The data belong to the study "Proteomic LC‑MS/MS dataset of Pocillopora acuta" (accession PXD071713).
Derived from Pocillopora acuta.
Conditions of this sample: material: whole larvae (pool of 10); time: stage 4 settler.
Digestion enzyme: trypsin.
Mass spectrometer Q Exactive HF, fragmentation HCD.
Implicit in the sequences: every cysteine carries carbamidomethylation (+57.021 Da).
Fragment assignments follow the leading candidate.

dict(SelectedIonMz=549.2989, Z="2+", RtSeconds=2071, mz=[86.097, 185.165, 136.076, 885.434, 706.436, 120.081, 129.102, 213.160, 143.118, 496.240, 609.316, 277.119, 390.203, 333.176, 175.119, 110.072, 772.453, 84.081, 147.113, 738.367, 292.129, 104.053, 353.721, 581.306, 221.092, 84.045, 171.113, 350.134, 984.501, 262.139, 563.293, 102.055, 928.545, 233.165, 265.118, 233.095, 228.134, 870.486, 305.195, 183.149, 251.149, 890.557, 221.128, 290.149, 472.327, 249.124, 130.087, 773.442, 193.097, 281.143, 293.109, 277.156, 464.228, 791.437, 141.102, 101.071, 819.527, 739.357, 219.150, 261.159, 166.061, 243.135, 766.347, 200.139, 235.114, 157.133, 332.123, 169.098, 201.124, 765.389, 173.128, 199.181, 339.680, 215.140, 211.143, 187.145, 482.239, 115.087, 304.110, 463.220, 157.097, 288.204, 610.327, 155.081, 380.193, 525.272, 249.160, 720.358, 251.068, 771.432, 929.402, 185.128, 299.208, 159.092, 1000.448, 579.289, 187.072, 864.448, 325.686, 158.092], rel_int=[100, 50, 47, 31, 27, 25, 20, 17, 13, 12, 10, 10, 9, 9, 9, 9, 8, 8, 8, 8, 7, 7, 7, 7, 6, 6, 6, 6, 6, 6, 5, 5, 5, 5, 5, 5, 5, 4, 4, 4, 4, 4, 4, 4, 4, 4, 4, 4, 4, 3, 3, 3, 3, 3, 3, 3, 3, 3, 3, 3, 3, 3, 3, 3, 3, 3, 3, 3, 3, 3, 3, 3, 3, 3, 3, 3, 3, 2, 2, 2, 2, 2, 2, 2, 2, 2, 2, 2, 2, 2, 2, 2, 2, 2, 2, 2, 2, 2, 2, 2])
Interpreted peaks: 147.113: y1 +K, 262.139: y2 +D, 333.176: y3 +A, 496.240: y4 +Y, 738.367: y6 +EL, 885.434: y7 +F, 984.501: y8 +V, 213.160: b2 +IV, 129.102: y1-H2O, 130.087: y1-NH3, 720.358: y6-H2O, 185.165: a2, 187.072: internal AD, 215.140: internal EL-CO, 243.135: internal EL, 249.124: internal FE-CO, 249.160: internal LY-CO, 277.119: internal FE, 277.156: internal LY, 350.134: internal YAD, 390.203: internal FEL, 463.220: internal LYAD, 84.045: E-H2O immonium, 84.081: K-NH3 immonium, 86.097: L/I immonium, 102.055: E immonium, 120.081: F immonium, 136.076: Y immonium
Likeliest peptide: IVFELYADK [secure, 99%]
PTMs: none | Explained intensity: 58% | Observed mass: 1096.583 Da